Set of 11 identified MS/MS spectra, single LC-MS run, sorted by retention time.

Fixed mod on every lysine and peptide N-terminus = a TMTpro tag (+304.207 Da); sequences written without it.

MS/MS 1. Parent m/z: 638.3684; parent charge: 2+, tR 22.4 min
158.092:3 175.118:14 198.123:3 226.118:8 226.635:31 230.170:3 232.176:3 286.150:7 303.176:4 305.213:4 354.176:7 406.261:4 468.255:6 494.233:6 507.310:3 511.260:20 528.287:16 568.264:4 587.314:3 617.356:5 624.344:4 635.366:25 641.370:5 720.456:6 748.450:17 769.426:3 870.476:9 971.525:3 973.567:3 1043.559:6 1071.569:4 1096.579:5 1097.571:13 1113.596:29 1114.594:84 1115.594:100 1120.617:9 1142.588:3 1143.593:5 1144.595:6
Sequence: TTQLPQQR
Est. probability: 99%
Modifications: only the fixed ones | Precursor mass error: -3.5 ppm
Interpreted peaks: y1-17 at 158.092 | y1 at 175.118 | y2-17 at 286.150 | y2 at 303.176 | cleaved tag at 305.213 | int(PQQ) at 354.176 | b1 at 406.261 | b2 at 507.310 | y4-17 at 511.260 | y4 at 528.287 | b3-18 at 617.356 | y5-17 at 624.344 | b3 at 635.366 | y5 at 641.370 | a4 at 720.456 | b4 at 748.450 | y6 at 769.426 | y7 at 870.476 | b6 at 973.567

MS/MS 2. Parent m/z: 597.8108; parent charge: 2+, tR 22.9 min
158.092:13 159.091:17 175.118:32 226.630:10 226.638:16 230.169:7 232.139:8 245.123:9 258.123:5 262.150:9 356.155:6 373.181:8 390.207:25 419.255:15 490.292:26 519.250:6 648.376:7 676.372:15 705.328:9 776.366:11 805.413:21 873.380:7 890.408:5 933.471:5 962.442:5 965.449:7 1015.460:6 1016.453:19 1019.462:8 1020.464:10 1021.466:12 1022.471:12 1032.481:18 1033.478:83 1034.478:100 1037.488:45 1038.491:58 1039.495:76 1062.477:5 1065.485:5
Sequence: NAWEQSR
Est. probability: 99%
Modifications: only the fixed ones | Precursor mass error: -3.6 ppm | Species: Mus musculus
Interpreted peaks: y1-17 at 158.092 | imm(W) at 159.091 | y1 at 175.118 | y2-17 at 245.123 | y2 at 262.150 | y3-17 at 373.181 | y3 at 390.207 | b1 at 419.255 | b2 at 490.292 | y4 at 519.250 | a3 at 648.376 | b3 at 676.372 | y5 at 705.328 | y6 at 776.366 | b4 at 805.413 | b5 at 933.471

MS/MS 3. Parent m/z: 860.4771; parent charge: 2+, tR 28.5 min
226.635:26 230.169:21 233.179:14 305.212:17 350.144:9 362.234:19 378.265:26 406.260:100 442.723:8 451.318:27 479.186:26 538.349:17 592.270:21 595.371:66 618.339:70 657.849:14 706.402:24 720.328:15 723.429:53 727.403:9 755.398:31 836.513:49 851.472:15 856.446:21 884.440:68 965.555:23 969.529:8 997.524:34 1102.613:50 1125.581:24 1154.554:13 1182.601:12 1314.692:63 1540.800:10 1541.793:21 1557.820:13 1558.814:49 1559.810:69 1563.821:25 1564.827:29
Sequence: TPDHEIQGSK
Est. probability: 99%
Modifications: only the fixed ones | Precursor mass error: -3.0 ppm | Species: Mus musculus
Interpreted peaks: cleaved tag at 305.212 | int(PDH) at 350.144 | a1 at 378.265 | b1 at 406.260 | b5(2+) at 442.723 | y1 at 451.318 | int(PDHE) at 479.186 | y2 at 538.349 | int(PDHEI) at 592.270 | y3 at 595.371 | b3 at 618.339 | y9(2+) at 657.849 | y4-17 at 706.402 | int(PDHEIQ) at 720.328 | y4 at 723.429 | a4 at 727.403 | b4 at 755.398 | y5 at 836.513 | parent-18(2+) at 851.472 | a5 at 856.446 | b5 at 884.440 | y6 at 965.555 | a6 at 969.529 | b6 at 997.524 | y7 at 1102.613 | b7 at 1125.581 | b8 at 1182.601 | y9 at 1314.692

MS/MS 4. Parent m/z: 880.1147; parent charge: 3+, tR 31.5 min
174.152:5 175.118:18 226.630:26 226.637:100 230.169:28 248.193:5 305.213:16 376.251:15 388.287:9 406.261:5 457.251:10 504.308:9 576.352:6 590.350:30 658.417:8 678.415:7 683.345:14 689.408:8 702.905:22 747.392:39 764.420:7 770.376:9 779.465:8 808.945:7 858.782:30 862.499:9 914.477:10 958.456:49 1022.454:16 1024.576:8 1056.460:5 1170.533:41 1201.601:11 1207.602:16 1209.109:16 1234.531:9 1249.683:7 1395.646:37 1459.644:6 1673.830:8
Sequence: AQQDKPQPDSTSPEQM[Oxidation]AR
Est. probability: 90%
Modifications: oxidation on M16 | Precursor mass error: -3.4 ppm | Species: Mus musculus
Interpreted peaks: y1 at 175.118 | cleaved tag at 305.213 | b1 at 376.251 | y4-64 at 457.251 | b2 at 504.308 | b5(2+) at 590.350 | int(KPQ) at 658.417 | y6-64 at 683.345 | b7(2+) at 702.905 | b4 at 747.392 | y7-64 at 770.376 | b9(2+) at 808.945 | parent-64(3+) at 858.782 | y9-64 at 958.456 | y9 at 1022.454 | y11-64 at 1170.533 | y11 at 1234.531 | y13-64 at 1395.646 | y13 at 1459.644

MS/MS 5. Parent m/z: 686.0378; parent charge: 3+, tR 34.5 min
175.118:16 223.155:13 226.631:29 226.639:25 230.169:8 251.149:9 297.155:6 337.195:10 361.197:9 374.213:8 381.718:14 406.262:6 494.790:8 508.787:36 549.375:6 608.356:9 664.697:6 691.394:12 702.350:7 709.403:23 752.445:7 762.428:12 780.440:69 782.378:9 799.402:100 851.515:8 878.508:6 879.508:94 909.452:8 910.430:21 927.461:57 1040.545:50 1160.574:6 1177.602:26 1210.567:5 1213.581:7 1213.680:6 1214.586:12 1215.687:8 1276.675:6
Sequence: TTTTAVHIQPAQEQAR
Est. probability: 99%
Modifications: only the fixed ones | Precursor mass error: -5.7 ppm | Species: Mus musculus
Interpreted peaks: y1 at 175.118 | int(HI-28) at 223.155 | int(HI) at 251.149 | int(QPA) at 297.155 | y3 at 374.213 | b1 at 406.262 | b7(2+) at 508.787 | b3 at 608.356 | b4-18 at 691.394 | y6 at 702.350 | b4 at 709.403 | a5 at 752.445 | b5-18 at 762.428 | b5 at 780.440 | y7-17 at 782.378 | y7 at 799.402 | a6 at 851.515 | b6 at 879.508 | y8-18 at 909.452 | y8-17 at 910.430 | y8 at 927.461 | y9 at 1040.545 | y10-17 at 1160.574 | y10 at 1177.602 | y11 at 1276.675

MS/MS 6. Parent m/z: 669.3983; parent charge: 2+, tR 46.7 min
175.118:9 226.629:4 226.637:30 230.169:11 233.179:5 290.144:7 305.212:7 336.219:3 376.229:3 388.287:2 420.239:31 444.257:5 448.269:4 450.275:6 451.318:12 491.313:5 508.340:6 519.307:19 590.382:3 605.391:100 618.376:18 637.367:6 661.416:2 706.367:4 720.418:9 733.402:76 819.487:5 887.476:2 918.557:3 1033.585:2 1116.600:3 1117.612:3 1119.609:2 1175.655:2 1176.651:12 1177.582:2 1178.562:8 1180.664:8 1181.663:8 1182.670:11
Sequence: DVVDPGK
Est. probability: 99%
Modifications: only the fixed ones | Precursor mass error: -2.0 ppm | Species: Mus musculus
Interpreted peaks: cleaved tag at 305.212 | b1 at 420.239 | y1 at 451.318 | a2 at 491.313 | y2 at 508.340 | b2 at 519.307 | a3 at 590.382 | y3 at 605.391 | b3 at 618.376 | y4 at 720.418 | b4 at 733.402 | y5 at 819.487 | b6 at 887.476 | y6 at 918.557

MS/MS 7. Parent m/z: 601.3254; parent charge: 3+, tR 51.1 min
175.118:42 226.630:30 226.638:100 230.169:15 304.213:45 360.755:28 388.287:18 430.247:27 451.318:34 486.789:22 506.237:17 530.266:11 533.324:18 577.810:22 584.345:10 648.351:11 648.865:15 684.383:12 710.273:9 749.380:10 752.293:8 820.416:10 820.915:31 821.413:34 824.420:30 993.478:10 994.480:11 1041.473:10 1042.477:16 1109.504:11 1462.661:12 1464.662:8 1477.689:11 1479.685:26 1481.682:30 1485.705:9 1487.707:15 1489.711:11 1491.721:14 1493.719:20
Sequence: IDDSKEAMER
Est. probability: 99%
Modifications: only the fixed ones | Precursor mass error: +0.4 ppm | Species: Mus musculus
Interpreted peaks: y1 at 175.118 | y4 at 506.237 | b2 at 533.324 | y7(2+) at 577.810 | b5(2+) at 584.345 | b3 at 648.351 | b6(2+) at 648.865 | b7(2+) at 684.383

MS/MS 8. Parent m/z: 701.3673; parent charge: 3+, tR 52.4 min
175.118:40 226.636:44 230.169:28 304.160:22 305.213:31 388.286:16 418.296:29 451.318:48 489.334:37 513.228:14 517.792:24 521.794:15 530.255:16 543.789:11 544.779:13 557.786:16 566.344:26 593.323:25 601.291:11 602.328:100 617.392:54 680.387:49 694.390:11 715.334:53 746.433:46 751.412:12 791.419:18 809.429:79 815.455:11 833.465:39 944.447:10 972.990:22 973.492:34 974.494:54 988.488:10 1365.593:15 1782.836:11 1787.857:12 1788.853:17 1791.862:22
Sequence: LAQESTMDIENDK
Est. probability: 99%
Modifications: only the fixed ones | Precursor mass error: -2.7 ppm
Interpreted peaks: cleaved tag at 305.213 | b1 at 418.296 | y1 at 451.318 | b2 at 489.334 | y2 at 566.344 | b3 at 617.392 | y3 at 680.387 | b4 at 746.433 | y4-18 at 791.419 | y4 at 809.429 | b5-18 at 815.455 | b5 at 833.465

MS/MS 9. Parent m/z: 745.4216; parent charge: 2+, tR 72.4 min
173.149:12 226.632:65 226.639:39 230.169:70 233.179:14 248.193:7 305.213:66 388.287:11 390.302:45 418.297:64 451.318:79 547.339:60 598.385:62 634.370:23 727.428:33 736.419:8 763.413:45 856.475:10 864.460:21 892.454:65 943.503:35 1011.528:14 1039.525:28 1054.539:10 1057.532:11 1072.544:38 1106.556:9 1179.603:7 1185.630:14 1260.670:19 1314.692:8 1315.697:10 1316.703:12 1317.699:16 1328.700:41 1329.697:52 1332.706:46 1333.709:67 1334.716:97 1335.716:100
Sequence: IESEEFK
Est. probability: 99%
Modifications: only the fixed ones | Precursor mass error: -2.3 ppm | Species: Mus musculus
Interpreted peaks: cleaved tag at 305.213 | a1 at 390.302 | b1 at 418.297 | y1 at 451.318 | b2 at 547.339 | y2 at 598.385 | b3 at 634.370 | y3 at 727.428 | parent-18(2+) at 736.419 | b4 at 763.413 | y4 at 856.475 | a5 at 864.460 | b5 at 892.454 | y5 at 943.503 | a6 at 1011.528 | b6 at 1039.525 | y6-18 at 1054.539 | y6 at 1072.544

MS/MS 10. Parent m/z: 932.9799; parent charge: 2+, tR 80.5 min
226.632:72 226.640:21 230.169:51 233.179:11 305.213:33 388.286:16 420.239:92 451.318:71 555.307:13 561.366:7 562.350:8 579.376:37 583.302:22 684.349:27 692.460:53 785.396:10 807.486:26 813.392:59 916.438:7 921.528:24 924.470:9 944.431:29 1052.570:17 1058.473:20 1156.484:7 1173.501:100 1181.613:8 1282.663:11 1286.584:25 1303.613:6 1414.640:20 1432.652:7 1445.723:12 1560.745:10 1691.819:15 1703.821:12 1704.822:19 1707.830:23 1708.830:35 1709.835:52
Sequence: DYTEMNDLQK
Est. probability: 99%
Modifications: only the fixed ones | Precursor mass error: -4.3 ppm | Species: Mus musculus
Interpreted peaks: cleaved tag at 305.213 | b1 at 420.239 | y1 at 451.318 | a2 at 555.307 | y2-18 at 561.366 | y2-17 at 562.350 | y2 at 579.376 | b2 at 583.302 | b3 at 684.349 | y3 at 692.460 | a4 at 785.396 | y4 at 807.486 | b4 at 813.392 | a5 at 916.438 | y5 at 921.528 | parent-17(2+) at 924.470 | b5 at 944.431 | y6 at 1052.570 | b6 at 1058.473 | b7-17 at 1156.484 | b7 at 1173.501 | y7 at 1181.613 | y8 at 1282.663 | b8 at 1286.584 | b9 at 1414.640 | y9 at 1445.723

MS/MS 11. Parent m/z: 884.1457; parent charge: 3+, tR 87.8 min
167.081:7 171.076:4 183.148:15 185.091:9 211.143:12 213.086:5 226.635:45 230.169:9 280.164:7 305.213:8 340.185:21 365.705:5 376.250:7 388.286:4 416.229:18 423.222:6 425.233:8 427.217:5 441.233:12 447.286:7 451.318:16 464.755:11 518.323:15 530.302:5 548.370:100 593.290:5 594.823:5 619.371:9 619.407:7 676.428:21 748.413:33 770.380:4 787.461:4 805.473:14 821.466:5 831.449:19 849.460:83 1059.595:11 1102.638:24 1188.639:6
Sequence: AAATETPIETSTAPSLEGAPK
Est. probability: 99%
Modifications: only the fixed ones | Precursor mass error: -7.7 ppm | Species: Mus musculus
Interpreted peaks: int(PS-18) at 167.081 | int(PI-28) at 183.148 | int(PS) at 185.091 | int(PI) at 211.143 | cleaved tag at 305.213 | int(PIE) at 340.185 | b1 at 376.250 | int(PSLE) at 427.217 | int(ETPI) at 441.233 | b2 at 447.286 | y1 at 451.318 | b3 at 518.323 | y2 at 548.370 | b4 at 619.371 | y3 at 619.407 | y4 at 676.428 | b5 at 748.413 | y5-18 at 787.461 | y5 at 805.473 | a6 at 821.466 | b6-18 at 831.449 | b6 at 849.460 | b8 at 1059.595 | y8 at 1102.638 | b9 at 1188.639

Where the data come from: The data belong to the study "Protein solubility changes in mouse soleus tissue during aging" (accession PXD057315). Species sampled: Mus musculus. Sample details: run type: fraction series; material: soleus muscle; fraction: 54. The peptides result from digestion with trypsin. Spectra were acquired by HCD fragmentation; the instrument was Orbitrap Exploris 480.